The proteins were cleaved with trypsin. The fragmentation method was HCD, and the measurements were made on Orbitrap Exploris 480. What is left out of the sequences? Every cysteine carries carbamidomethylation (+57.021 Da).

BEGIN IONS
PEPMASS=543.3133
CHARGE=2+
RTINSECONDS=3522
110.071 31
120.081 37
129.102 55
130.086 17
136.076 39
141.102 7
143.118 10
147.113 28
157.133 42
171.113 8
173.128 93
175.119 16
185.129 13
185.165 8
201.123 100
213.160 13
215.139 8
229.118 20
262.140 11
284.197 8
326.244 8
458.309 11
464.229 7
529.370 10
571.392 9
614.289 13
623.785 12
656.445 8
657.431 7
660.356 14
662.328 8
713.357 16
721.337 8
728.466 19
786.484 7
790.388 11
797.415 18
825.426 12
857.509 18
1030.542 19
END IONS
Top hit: DLEAQGLLVK
Est. probability: 0.99
Modified residues: none; Chemical formula: C48H84N12O16; Mass error: -0.7 ppm; Neutral mass: 1084.612 Da; Order not fixed by the main ion series: D1-L2, G6-V9
Interpreted peaks: 129.102 y1-H2O | 130.086 y1-NH3 | 147.113 y1 | 201.123 a2 | 229.118 b2 | 284.197 int GLL | 326.244 int LLV | 529.370 y5 | 657.431 y6 | 728.466 y7 | 857.509 y8